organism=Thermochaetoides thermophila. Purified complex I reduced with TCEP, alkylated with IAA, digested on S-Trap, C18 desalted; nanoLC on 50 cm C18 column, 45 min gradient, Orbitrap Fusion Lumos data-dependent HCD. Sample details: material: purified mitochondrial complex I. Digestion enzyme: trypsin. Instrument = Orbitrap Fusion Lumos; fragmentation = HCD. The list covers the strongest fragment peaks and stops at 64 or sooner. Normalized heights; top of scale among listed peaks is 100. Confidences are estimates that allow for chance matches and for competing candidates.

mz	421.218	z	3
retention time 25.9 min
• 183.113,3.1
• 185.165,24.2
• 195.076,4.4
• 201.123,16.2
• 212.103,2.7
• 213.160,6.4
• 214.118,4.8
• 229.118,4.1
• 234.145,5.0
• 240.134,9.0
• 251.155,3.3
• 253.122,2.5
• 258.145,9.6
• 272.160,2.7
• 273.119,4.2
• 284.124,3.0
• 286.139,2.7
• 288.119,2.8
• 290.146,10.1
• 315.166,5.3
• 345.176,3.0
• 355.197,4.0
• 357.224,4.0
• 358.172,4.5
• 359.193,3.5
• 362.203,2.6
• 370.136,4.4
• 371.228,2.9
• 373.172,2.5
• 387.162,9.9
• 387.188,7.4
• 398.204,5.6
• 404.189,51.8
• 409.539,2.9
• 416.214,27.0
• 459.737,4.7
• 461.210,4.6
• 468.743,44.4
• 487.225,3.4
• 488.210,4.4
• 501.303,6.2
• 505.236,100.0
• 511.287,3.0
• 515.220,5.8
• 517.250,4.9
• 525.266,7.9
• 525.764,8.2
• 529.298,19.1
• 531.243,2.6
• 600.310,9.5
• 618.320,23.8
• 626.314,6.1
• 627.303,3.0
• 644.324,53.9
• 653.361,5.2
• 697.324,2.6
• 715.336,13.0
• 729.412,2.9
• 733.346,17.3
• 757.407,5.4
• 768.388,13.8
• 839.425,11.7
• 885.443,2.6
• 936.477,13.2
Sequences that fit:
1) KETGIDLTNDR (confidence 99%)
Modified residues: none
Bonds covered: 8 of 10
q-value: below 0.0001
Protein match: Iron-sulfur cluster biogenesis chaperone, mitochondrial (CTHT_0033740, G0S5V3)
Protein positions: 280-290
Species: Chaetomium thermophilum
Peak labels: 201.123 = internal-ID-28; 229.118 = internal-ID; 240.134 = b2-18; 253.122 = y4^2; 258.145 = b2; 272.160 = internal-TGI; 273.119 = y2-17; 286.139 = internal-GID; 288.119 = internal-ETG; 290.146 = y2; 358.172 = y6-18^2; 359.193 = b3; 387.162 = y3-17; 387.188 = internal-TGID; 398.204 = b4-18; 404.189 = y3; 416.214 = b4; 487.225 = y4-18; 488.210 = y4-17; 501.303 = a5; 505.236 = y4; 511.287 = b5-18; 529.298 = b5; 600.310 = y5-18; 618.320 = y5; 626.314 = b6-18; 627.303 = b6-17; 644.324 = b6; 715.336 = y6-18; 729.412 = a7; 733.346 = y6; 757.407 = b7; 885.443 = y8-18